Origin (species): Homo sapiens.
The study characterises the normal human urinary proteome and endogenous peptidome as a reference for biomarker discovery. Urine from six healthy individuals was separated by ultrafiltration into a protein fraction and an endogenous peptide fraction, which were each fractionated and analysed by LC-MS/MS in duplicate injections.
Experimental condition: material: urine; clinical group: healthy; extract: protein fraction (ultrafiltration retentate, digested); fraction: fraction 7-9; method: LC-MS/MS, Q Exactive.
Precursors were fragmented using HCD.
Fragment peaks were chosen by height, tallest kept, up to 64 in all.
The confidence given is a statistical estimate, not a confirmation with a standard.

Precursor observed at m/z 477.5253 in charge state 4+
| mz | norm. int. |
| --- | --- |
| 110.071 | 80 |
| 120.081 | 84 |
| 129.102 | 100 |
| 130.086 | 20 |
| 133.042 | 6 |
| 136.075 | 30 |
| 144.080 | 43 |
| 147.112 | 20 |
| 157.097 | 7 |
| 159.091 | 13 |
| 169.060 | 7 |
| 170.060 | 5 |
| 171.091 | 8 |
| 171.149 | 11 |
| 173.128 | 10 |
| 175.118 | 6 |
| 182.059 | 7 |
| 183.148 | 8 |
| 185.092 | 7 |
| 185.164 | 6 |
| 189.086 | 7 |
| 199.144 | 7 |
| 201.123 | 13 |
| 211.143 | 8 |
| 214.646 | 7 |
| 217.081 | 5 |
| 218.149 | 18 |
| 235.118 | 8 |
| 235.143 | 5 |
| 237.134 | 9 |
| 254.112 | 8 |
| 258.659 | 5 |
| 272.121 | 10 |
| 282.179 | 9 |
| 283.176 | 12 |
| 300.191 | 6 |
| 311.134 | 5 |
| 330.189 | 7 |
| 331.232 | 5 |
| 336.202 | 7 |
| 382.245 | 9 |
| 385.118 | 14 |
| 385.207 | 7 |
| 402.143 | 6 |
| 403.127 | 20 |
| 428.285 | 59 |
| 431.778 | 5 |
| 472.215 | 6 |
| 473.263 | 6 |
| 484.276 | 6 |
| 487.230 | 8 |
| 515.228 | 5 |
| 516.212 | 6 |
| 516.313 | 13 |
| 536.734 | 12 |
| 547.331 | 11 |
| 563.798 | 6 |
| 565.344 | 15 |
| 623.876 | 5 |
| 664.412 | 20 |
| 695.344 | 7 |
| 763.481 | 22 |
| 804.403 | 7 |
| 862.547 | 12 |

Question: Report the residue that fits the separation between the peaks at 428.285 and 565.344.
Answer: A gap of 137.059 fits histidine (H), residue mass 137.059.

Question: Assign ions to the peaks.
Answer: 147.112 = y_1; 218.149 = y_2; 331.232 = y_3; 428.285 = y_4; 214.646 = y_4++; 565.344 = y_5; 283.176 = y_5++; 664.412 = y_6; 763.481 = y_7; 382.245 = y_7++; 862.547 = y_8; 431.778 = y_8++; 623.876 = y_12++; 129.102 = y_1-H2O; 130.086 = y_1-NH3; 201.123 = y_2-NH3; 169.060 = b_2-NH3; 402.143 = b_4-H2O; 403.127 = b_4-NH3; 515.228 = b_5-H2O; 516.212 = b_5-NH3; 563.798 = b_11-H2O++; 473.263 = precursor-NH3++++; 157.097 = internal-PS-CO; 171.149 = internal-VV-CO; 183.148 = internal-PL-CO; 185.092 = internal-PS; 199.144 = internal-VV; 211.143 = internal-PL; 235.118 = internal-HP; 237.134 = internal-VH; 254.112 = internal-PSS-H2O; 272.121 = internal-PSS; 282.179 = internal-PLA; 300.191 = internal-SLV; 336.202 = internal-VVH; 385.207 = internal-PSSL; 484.276 = internal-PSSLV; 110.071 = immonium H

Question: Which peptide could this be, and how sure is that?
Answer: QGSM[+15.9949]LKPSSLVVVHPLAK
Confidence: 0.99

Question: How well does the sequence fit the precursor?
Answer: Since the calculated m/z is 477.5250, the error works out to +0.6 ppm.

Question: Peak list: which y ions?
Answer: y1, y2, y3, y4, y5, y6, y7, y8 and y12.

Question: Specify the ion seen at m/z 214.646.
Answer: The m/z 214.646 peak is y_4++, meaning the last 4 residues (PLAK), charge 2+.